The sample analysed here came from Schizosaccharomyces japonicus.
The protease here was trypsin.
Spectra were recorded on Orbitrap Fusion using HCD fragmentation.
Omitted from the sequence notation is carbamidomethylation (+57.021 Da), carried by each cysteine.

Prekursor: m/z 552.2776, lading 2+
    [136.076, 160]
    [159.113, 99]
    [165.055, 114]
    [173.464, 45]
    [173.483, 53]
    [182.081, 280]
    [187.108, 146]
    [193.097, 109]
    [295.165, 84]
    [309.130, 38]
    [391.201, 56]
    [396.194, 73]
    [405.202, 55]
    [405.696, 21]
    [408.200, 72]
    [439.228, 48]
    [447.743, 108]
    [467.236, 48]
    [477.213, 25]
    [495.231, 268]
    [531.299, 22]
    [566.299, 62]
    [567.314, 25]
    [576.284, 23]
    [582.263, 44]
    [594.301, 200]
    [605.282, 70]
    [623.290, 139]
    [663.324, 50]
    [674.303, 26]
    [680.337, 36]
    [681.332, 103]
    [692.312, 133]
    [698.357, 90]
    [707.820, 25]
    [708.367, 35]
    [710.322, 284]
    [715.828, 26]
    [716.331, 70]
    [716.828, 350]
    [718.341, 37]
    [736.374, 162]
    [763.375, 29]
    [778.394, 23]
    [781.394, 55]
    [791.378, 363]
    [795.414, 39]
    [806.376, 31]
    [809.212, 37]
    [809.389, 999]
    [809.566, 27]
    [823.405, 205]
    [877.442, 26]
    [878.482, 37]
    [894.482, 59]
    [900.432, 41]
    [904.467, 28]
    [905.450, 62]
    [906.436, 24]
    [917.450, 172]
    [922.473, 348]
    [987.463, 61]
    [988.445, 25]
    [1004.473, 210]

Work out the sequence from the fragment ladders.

The neutral mass is 1102.541 Da for the 2+ precursor at m/z 552.2776.

Start at 19.018 (water plus a proton) and follow the y series from the C-terminus:
y1 182.081: +163.063 = Y
y2 295.165: +113.084 = L/I
y ion 917.450: +622.285 = residues not identified by this step
y ion 1004.473: +87.023 = S
From the end of the y ladder to the whole peptide (MH+): 99.07 = V

Starting from a proton (1.007), the b series reads from the N-terminus:
b2 187.108: +186.101 = a gap, perhaps S + V
b ion 495.231: +308.123 = residues not identified by this step
b ion 594.301: +99.070 = V
b ion 681.332: +87.031 = S
b ion 809.389: +128.057 = Q
b ion 922.473: +113.084 = L/I
From the last b ion to the whole peptide (MH+ - H2O): 163.06 = Y

These steps get as far as VS<gap 308.123>VSQLY, leaving the gaps open. I and L are not distinguished.

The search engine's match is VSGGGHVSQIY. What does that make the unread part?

GGGH weighs 308.123, for the gap of 308.123.
Total: 1102.541 Da calculated, 1102.541 Da from the precursor.

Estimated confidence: secure, 99%
Matched peaks:
136.076,Imm-Y
159.113,a2
182.081,y1
187.108,b2
295.165,y2
309.130,internal-GGGH
396.194,b9-H2O^2+
405.202,b9^2+
467.236,a6
495.231,b6
576.284,b7-H2O
594.301,b7
663.324,b8-H2O
681.332,b8
781.394,a9
791.378,b9-H2O
809.389,b9
894.482,a10
904.467,b10-H2O
905.450,b10-NH3
917.450,y9
922.473,b10
987.463,y10-NH3
1004.473,y10